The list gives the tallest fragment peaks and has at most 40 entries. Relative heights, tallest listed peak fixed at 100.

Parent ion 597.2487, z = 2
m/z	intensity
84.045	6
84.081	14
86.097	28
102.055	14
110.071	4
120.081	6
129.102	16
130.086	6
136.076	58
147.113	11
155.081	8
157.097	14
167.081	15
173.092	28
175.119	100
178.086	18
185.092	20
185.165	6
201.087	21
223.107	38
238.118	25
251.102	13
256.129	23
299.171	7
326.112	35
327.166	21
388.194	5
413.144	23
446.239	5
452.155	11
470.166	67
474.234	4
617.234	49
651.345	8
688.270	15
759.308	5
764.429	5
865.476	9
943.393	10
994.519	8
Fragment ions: {"120.081": "imm. F", "136.076": "imm. Y", "157.097": "int(SP-CO)", "167.081": "int(SP-H2O)", "175.119": "y1", "185.092": "int(SP)", "223.107": "a2", "238.118": "int(PSA-H2O)", "251.102": "b2", "256.129": "int(PSA)", "326.112": "y2", "327.166": "int(PSAA)", "413.144": "y3", "452.155": "y4-H2O", "470.166": "y4", "474.234": "int(PSAAF)", "617.234": "y5", "688.270": "y6", "759.308": "y7", "943.393": "y9"}
Leading candidate: YSPSAAFGSC[+47.9847]R (90%)
Formula: C49H72N14O19S | Theoretical neutral mass: 1192.4819 Da | Matched intensity: 71% | Protein match: Pyrophosphate--fructose 6-phosphate 1-phosphotransferase (pfp, F4LVA1) | Location: 66-76 | Species: Tepidanaerobacter acetatoxydans | Neutral mass: 1192.483 Da | Residues the ladder does not order: Y1-S2, P3-S4

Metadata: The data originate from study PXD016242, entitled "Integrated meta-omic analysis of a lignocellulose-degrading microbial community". Recorded for this sample: organism: SEM1b microbial consortium (Ruminiclostridium thermocellum, Coprothermobacter proteolyticus, Methanothermobacter thermautotrophicus and others); material: cells from culture; medium: spruce cellulose medium; time: 13 h. The proteins were cleaved with trypsin. Data were collected with HCD fragmentation on Q Exactive.